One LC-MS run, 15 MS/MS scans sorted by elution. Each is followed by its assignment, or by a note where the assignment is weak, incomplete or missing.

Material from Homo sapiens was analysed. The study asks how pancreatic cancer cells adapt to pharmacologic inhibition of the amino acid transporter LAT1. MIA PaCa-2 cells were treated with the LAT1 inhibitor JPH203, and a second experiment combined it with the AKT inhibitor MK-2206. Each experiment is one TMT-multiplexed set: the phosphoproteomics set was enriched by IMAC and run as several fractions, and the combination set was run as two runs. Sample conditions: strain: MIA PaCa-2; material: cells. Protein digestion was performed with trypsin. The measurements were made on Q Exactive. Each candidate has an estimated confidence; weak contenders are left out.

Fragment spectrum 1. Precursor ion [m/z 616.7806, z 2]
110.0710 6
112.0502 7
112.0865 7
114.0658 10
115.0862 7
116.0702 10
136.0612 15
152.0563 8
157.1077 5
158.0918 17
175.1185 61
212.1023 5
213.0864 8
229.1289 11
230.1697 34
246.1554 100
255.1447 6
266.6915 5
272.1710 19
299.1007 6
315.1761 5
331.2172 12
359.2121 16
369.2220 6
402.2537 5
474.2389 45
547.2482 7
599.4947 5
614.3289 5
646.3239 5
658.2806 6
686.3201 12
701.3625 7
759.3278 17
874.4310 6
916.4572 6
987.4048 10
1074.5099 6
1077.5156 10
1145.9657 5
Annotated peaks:
y1	175.1185
y2	246.1554
y5	547.2482
y7	759.3278
b1	359.2121
b2	474.2389
b4	686.3201
b7	987.4048
y1-H2O	157.1077
y1-NH3	158.0918
y2-NH3	229.1289
a1	331.2172
DP internal	213.0864
imm. R-NH3	112.0865
whole tag	230.1697
Proposed peptide: [+229.1629]-EDPDGEN[+0.9840]AR
Reliability: firm, 98%
Calculated mass: 1231.5520 Da
Backbone bonds with an ion: 5 of 8
Measured neutral mass: 1231.547 Da
Residues whose order the peaks leave open: P3-D4, G5-N7

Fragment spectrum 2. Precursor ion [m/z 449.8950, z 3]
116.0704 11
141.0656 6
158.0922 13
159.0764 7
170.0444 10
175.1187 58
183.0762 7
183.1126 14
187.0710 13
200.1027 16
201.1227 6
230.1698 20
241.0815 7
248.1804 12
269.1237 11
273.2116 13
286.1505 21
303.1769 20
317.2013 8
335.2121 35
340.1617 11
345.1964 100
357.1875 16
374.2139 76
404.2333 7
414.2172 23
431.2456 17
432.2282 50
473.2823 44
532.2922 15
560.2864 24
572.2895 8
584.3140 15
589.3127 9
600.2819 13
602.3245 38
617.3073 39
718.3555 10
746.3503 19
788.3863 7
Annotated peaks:
y1	175.1187
y2	303.1769
y3	374.2139
y4	473.2823
y5	602.3245
y7	788.3863
b1	345.1964
b2	432.2282
b3	560.2864
b4	617.3073
b5	746.3503
y1-NH3	158.0922
y2-NH3	286.1505
y3-NH3	357.1875
y5-H2O	584.3140
b2-H2O	414.2172
b4-NH3	600.2819
a1	317.2013
a2	404.2333
a3	532.2922
a4	589.3127
a5	718.3555
GE-CO internal	159.0764
GE internal	187.0710
AQ internal	200.1027
whole tag	230.1698
Proposed peptide: [+229.1629]-N[+0.9840]SQGEEVAQR
Reliability: firm, 99%
Calculated mass: 1346.6629 Da
Backbone bonds with an ion: 9 of 9
Measured neutral mass: 1346.663 Da
Residues whose order the peaks leave open: none

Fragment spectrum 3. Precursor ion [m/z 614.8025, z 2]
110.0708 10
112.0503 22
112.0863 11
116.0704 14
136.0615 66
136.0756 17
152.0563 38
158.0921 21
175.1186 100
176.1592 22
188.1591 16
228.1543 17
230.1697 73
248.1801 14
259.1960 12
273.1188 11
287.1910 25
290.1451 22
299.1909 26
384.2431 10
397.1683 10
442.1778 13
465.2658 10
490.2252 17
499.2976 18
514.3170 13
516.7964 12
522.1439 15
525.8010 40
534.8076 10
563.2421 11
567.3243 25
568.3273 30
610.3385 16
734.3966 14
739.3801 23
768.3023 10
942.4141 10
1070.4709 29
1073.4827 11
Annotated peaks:
y1	175.1186
y2	290.1451
y4	490.2252
y8	942.4141
b1	287.1910
b2	384.2431
b4	610.3385
b5	739.3801
y1-NH3	158.0921
y2-NH3	273.1188
a1	259.1960
imm. R-NH3	112.0863
whole tag	230.1697
Proposed peptide: [+229.1629]-GPPEEAEDR
Reliability: firm, 99%
Calculated mass: 1227.5934 Da
Backbone bonds with an ion: 6 of 8
Measured neutral mass: 1227.590 Da
Residues whose order the peaks leave open: P3-E4, A6-E7

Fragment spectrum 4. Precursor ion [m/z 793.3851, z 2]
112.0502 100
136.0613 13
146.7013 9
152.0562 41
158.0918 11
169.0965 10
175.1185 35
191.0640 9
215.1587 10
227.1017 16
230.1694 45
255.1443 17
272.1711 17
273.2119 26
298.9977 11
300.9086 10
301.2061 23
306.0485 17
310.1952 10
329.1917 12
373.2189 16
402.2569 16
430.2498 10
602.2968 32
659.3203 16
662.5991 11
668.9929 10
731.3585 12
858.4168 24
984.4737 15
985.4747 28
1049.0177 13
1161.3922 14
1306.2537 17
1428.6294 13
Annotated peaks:
y1	175.1185
y2	272.1711
y3	373.2189
y9	984.4737
b1	301.2061
b2	430.2498
b4	602.2968
b5	659.3203
b7	858.4168
y1-NH3	158.0918
y2-NH3	255.1443
a1	273.2119
a2	402.2569
whole tag	230.1694
Proposed peptide: [+229.1629]-AEGDGAQPEETPR
Reliability: firm, 99%
Calculated mass: 1584.7583 Da
Backbone bonds with an ion: 8 of 12
Measured neutral mass: 1584.756 Da
Residues whose order the peaks leave open: G3-D4, A6-Q7, P8-E10

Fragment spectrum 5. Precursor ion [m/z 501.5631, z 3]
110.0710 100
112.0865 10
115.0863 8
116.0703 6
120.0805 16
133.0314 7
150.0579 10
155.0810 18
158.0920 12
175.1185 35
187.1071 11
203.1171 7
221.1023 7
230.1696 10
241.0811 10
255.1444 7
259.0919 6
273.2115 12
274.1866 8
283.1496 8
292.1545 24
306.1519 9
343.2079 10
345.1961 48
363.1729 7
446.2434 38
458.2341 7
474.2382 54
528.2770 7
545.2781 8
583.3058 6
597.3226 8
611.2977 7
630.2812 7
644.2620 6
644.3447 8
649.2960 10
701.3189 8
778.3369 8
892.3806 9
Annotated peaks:
y1	150.0579
y5	649.2960
y6	778.3369
y7	892.3806
b1	345.1961
b2	474.2382
b3	611.2977
b3^2+	306.1519
b4^2+	363.1729
a2	446.2434
a3	583.3058
EE-H2O internal	241.0811
EE internal	259.0919
imm. H	110.0710
imm. R-NH3	112.0865
whole tag	230.1696
Proposed peptide: [+229.1629]-DEHNEERDVM
Reliability: firm, 99%
Calculated mass: 1501.6670 Da
Backbone bonds with an ion: 6 of 9
Measured neutral mass: 1501.667 Da
Residues whose order the peaks leave open: E6-V9

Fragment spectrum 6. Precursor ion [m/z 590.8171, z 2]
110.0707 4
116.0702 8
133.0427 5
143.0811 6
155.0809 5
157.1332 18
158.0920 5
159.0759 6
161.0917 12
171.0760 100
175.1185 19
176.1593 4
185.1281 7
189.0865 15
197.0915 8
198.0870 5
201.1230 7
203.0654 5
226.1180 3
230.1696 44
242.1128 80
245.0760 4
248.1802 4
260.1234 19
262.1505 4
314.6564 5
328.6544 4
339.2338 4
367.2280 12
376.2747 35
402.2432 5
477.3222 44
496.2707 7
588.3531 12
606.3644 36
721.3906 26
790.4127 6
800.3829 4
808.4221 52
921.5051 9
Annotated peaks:
y1	376.2747
y2	477.3222
y3	606.3644
y4	721.3906
y5	808.4221
y6	921.5051
b2	189.0865
b3	260.1234
y3-H2O	588.3531
y5-H2O	790.4127
b2-H2O	171.0760
b3-H2O	242.1128
a2	161.0917
AL-CO internal	157.1332
SA internal	159.0759
AL internal	185.1281
LS internal	201.1230
SD internal	203.0654
DE internal	245.0760
whole tag	230.1696
Proposed peptide: TSALSDETK[+229.1629]
Reliability: firm, 99%
Calculated mass: 1179.6186 Da
Backbone bonds with an ion: 7 of 8
Measured neutral mass: 1179.620 Da
Residues whose order the peaks leave open: T1-S2

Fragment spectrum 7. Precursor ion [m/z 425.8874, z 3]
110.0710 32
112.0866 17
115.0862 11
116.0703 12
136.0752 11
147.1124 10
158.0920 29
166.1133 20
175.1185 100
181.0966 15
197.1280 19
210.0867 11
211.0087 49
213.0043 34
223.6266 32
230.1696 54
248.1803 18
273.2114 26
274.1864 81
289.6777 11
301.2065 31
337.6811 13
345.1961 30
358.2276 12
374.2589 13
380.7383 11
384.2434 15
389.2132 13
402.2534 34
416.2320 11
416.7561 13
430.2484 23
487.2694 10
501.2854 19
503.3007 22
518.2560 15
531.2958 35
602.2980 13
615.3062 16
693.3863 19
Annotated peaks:
y1	175.1185
y2	274.1864
y3	389.2132
y4	518.2560
y5	615.3062
b1	301.2065
b2	402.2534
b3	531.2958
y1-NH3	158.0920
b2-H2O	384.2434
a1	273.2114
a2	374.2589
a3	503.3007
imm. R-NH3	112.0866
whole tag	230.1696
Proposed peptide: [+229.1629]-ATEEPEDVR with an M+1 precursor
Reliability: firm, 99%
Calculated mass: 1273.6353 Da
Backbone bonds with an ion: 8 of 8
Measured neutral mass: 1274.640 Da (M+1 peak)
Residues whose order the peaks leave open: none

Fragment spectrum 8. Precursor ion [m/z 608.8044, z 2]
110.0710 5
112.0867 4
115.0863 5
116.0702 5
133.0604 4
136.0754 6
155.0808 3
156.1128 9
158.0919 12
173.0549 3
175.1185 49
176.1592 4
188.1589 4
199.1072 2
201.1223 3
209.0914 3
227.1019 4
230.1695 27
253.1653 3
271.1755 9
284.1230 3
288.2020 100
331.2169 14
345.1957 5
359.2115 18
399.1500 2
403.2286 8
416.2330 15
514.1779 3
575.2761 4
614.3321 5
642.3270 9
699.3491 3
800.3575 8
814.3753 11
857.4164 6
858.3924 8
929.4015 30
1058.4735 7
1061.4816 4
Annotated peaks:
y1	175.1185
y2	288.2020
y3	403.2286
y5	575.2761
y8	858.3924
b1	359.2115
b2	416.2330
b4	642.3270
b5	699.3491
b6	814.3753
b7	929.4015
y1-NH3	158.0919
y2-NH3	271.1755
a1	331.2169
a4	614.3321
GP internal	155.0808
GN[+0.9840] internal	173.0549
PE-CO internal	199.1072
PE-H2O internal	209.0914
PE internal	227.1019
GPE internal	284.1230
PEGN[+0.9840] internal	399.1500
PEGN[+0.9840]D internal	514.1779
imm. R-NH3	112.0867
whole tag	230.1695
Proposed peptide: [+229.1629]-EGPEGN[+0.9840]DIR
Reliability: firm, 99%
Calculated mass: 1215.5934 Da
Backbone bonds with an ion: 7 of 8
Measured neutral mass: 1215.594 Da
Residues whose order the peaks leave open: P3-E4

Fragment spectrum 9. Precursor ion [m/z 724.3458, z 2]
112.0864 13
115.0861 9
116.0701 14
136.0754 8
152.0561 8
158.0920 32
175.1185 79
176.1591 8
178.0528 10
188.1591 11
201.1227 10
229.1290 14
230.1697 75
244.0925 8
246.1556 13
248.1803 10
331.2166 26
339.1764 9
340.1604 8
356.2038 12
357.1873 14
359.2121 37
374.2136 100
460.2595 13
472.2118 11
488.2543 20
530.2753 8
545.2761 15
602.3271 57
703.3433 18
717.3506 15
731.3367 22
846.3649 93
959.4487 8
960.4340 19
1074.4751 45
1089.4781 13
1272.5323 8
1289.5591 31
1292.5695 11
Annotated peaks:
y1	175.1185
y2	246.1556
y3	374.2136
y5	602.3271
y6	717.3506
y9	960.4340
y10	1089.4781
b1	359.2121
b2	488.2543
b3	545.2761
b5	731.3367
b6	846.3649
b7	959.4487
b8	1074.4751
y1-NH3	158.0920
y2-NH3	229.1290
y3-H2O	356.2038
y3-NH3	357.1873
y4-NH3	472.2118
a1	331.2166
a2	460.2595
a5	703.3433
DQ internal	244.0925
imm. R-NH3	112.0864
whole tag	230.1697
Proposed peptide: [+229.1629]-EEGGEN[+0.9840]LDQAR
Reliability: firm, 99%
Calculated mass: 1446.6790 Da
Backbone bonds with an ion: 9 of 10
Measured neutral mass: 1446.677 Da
Residues whose order the peaks leave open: G4-E5

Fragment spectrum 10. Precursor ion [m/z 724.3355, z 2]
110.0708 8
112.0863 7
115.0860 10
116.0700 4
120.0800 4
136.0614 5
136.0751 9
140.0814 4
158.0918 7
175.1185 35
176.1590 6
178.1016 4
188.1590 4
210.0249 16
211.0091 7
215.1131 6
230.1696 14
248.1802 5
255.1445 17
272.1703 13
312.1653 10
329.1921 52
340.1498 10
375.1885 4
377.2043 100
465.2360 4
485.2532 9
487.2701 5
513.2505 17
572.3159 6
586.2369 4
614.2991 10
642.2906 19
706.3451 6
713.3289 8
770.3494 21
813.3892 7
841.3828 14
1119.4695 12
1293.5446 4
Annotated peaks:
y1	175.1185
y2	272.1703
y3	329.1921
b3	513.2505
b4	642.2906
b5	713.3289
b6	770.3494
b7	841.3828
b9	1119.4695
y1-NH3	158.0918
y2-NH3	255.1445
y3-NH3	312.1653
a3	485.2532
a4	614.2991
a7	813.3892
imm. R-NH3	112.0863
imm. Y	136.0751
whole tag	230.1696
Proposed peptide: [+229.1629]-D[-18.0106]GEEAGAYDGPR
Reliability: fair, 75%
Other contenders: [+229.1629]-DGE[-18.0106]EAGAYDGPR (speculative, 15%)
Localization is not certain.
Measured neutral mass: 1446.656 Da

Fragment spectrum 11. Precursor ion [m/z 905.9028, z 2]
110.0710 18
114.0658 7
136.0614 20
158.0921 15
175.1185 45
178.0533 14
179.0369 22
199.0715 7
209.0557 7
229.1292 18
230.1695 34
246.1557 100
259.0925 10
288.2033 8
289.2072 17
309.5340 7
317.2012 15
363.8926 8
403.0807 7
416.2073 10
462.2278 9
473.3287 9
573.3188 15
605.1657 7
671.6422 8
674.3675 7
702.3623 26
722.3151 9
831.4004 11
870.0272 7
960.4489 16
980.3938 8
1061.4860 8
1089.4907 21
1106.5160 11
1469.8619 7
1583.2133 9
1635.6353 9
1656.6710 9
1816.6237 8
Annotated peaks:
y1	175.1185
y2	246.1557
y4	462.2278
y6	722.3151
y8	980.3938
b1	317.2012
b3	573.3188
b4	702.3623
b5	831.4004
b6	960.4489
b7	1089.4907
y1-NH3	158.0921
y2-NH3	229.1292
a1	289.2072
a4	674.3675
a7	1061.4860
EE internal	259.0925
whole tag	230.1695
Proposed peptide: [+229.1629]-SQQEEEEMETDAR
Reliability: firm, 99%
Calculated mass: 1809.7890 Da
Backbone bonds with an ion: 9 of 12
Measured neutral mass: 1809.791 Da
Residues whose order the peaks leave open: M8-E9, T10-D11

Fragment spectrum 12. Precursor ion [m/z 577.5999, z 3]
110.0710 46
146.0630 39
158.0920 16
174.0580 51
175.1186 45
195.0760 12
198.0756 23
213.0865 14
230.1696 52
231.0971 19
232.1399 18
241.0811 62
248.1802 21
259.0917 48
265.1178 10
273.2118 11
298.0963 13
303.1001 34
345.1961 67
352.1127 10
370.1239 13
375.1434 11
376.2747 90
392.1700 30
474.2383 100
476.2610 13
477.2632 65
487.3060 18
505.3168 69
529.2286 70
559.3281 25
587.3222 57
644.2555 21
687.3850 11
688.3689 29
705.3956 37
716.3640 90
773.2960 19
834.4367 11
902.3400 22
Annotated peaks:
y1	175.1186
y2	232.1399
y3	392.1700
y4	529.2286
y4^2+	265.1178
y5	644.2555
y6	773.2960
y7	902.3400
b1	345.1961
b2	474.2383
b3	587.3222
b4	716.3640
y1-NH3	158.0920
y3-NH3	375.1434
a3	559.3281
a4	688.3689
EE-CO internal	231.0971
EE-H2O internal	241.0811
EE internal	259.0917
HC[+57.0215] internal	298.0963
imm. H	110.0710
whole tag	230.1696
Proposed peptide: [+229.1629]-N[+0.9840]EIEIEEDHC[+57.0215]GR
Reliability: firm, 99%
Calculated mass: 1729.7780 Da
Backbone bonds with an ion: 11 of 11
Measured neutral mass: 1729.778 Da
Residues whose order the peaks leave open: none

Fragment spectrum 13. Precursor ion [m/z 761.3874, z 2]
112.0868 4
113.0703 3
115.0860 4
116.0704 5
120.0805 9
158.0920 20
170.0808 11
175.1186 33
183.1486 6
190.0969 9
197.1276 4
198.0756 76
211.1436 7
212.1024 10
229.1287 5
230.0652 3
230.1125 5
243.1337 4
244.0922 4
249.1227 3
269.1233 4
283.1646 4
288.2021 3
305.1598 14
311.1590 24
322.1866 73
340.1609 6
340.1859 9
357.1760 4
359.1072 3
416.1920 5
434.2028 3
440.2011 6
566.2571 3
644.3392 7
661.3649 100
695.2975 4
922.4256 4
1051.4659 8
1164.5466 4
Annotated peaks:
y1	175.1186
y2	322.1866
y4	566.2571
y5	695.2975
y7	922.4256
y8	1051.4659
y9	1164.5466
y1-NH3	158.0920
y2-NH3	305.1598
IEN internal	357.1760
imm. R-NH3	112.0868
imm. F	120.0805
Proposed peptide: [+229.1629]-QIENIEEDFR
Reliability: firm, 99%
Calculated mass: 1520.7674 Da
Backbone bonds with an ion: 7 of 9
Measured neutral mass: 1520.760 Da
Residues whose order the peaks leave open: N4-I5, E7-D8

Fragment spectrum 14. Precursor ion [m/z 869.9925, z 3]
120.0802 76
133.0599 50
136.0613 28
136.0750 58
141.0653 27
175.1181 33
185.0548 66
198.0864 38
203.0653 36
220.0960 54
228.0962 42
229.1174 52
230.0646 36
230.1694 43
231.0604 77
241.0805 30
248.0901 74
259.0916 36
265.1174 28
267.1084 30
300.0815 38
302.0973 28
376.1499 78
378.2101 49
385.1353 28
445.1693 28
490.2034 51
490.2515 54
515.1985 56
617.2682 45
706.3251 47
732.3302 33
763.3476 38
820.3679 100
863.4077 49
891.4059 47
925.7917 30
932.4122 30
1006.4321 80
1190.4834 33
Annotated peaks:
y1	133.0599
y2	248.0901
b2	490.2515
b4	706.3251
b5	763.3476
b6	820.3679
b7	891.4059
b8	1006.4321
y2-NH3	231.0604
b10-H3PO4	1190.4834
a7	863.4077
ADD internal	302.0973
whole tag	230.1694
Proposed peptide: [+229.1629]-MESEGGADDS[+79.9663]AEEGDLLDDDDN
Reliability: good, 90%
Calculated mass: 2606.9530 Da
Backbone bonds with an ion: 8 of 21
Measured neutral mass: 2606.956 Da
Residues whose order the peaks leave open: M1-E2, S3-E4, D9-D20

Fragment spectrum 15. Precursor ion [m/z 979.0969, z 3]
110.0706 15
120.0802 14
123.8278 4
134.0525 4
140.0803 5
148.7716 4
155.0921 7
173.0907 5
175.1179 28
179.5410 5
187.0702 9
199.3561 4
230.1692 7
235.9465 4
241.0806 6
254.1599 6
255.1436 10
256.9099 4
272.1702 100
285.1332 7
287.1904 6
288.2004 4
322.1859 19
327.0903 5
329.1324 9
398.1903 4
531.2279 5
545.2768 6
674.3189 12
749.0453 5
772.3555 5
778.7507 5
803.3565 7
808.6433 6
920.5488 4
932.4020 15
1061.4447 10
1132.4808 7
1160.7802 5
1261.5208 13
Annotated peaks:
y1	175.1179
y2	272.1702
b1	287.1904
b3	545.2768
b4	674.3189
b5	803.3565
b6	932.4020
b7	1061.4447
b8	1132.4808
b9	1261.5208
y2-H2O	254.1599
y2-NH3	255.1436
GE internal	187.0702
FH internal	285.1332
imm. H	110.0706
imm. F	120.0802
whole tag	230.1692
Proposed peptide: [+229.1629]-GEEEEEEAEFGEEDLFHQQGDPR
Reliability: good, 90%
Calculated mass: 2934.2631 Da
Backbone bonds with an ion: 10 of 22
Measured neutral mass: 2934.269 Da
Residues whose order the peaks leave open: F10-D21